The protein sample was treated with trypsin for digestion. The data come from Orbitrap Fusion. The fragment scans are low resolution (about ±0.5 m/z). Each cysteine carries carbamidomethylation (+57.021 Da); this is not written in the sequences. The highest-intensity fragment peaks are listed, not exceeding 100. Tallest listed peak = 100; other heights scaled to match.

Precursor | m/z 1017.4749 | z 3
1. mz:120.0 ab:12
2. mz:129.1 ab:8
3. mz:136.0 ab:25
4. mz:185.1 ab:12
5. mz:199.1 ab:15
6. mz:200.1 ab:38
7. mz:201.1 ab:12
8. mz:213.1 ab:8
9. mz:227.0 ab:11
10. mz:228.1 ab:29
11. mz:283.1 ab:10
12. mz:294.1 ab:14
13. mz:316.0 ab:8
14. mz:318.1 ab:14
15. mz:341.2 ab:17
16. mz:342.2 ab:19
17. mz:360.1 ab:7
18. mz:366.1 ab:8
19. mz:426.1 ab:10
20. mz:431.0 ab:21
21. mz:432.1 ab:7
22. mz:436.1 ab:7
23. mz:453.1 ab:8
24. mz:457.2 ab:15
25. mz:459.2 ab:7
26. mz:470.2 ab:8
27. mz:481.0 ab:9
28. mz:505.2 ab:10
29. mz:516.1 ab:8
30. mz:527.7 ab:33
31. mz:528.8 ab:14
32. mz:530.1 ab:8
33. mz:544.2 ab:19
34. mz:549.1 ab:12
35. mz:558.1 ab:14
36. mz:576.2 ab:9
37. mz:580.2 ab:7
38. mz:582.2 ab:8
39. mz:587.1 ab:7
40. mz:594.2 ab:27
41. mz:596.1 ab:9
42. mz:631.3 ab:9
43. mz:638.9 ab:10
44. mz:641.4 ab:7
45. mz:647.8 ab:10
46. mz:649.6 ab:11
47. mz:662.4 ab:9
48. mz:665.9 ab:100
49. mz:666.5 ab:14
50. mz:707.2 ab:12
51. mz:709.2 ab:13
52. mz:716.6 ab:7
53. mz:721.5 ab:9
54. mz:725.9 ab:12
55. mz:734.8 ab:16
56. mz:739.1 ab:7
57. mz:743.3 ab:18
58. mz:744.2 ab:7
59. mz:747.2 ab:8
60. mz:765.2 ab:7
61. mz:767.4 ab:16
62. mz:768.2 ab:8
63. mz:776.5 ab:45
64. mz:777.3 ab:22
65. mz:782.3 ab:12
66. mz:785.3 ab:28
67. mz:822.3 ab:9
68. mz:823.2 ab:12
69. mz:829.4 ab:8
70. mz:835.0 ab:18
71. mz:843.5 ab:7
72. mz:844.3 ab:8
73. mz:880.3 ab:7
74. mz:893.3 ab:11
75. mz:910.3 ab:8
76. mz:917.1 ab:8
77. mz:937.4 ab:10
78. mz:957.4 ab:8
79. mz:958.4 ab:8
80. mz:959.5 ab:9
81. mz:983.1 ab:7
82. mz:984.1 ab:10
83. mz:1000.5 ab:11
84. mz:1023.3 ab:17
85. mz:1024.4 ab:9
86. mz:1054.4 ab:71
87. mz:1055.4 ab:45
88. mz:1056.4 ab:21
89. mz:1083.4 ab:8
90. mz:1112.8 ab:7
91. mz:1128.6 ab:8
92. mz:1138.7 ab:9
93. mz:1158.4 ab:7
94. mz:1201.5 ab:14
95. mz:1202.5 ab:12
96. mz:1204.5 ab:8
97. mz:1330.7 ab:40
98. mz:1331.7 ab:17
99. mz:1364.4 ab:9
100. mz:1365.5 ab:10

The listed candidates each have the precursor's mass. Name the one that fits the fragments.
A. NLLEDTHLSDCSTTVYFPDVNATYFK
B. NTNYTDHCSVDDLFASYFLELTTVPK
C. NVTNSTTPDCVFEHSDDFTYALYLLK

Choice A, NLLEDTHLSDCSTTVYFPDVNATYFK.

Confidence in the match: secure, 99%
Marked peaks: y_9 (1054.4), y_9 13C (1055.4), a_2 (200.1), y_9^2 (527.7), b_2 (228.1), b_14-H2O^2 (785.3), Y immonium (136.0), b_15-H2O^2 (835.0), y_6 (743.3), b_3 (341.2), b_13-H2O^2 (734.8), y_3 (457.2), y_2 (294.1), y_4 (558.1), y_10 (1201.5), F immonium (120.0), y_10 13C (1202.5), y_8 or y_16^2 (957.4), b_15^2 (844.3), y_1-H2O (129.1), b_4 (470.2), y_6 13C (744.2)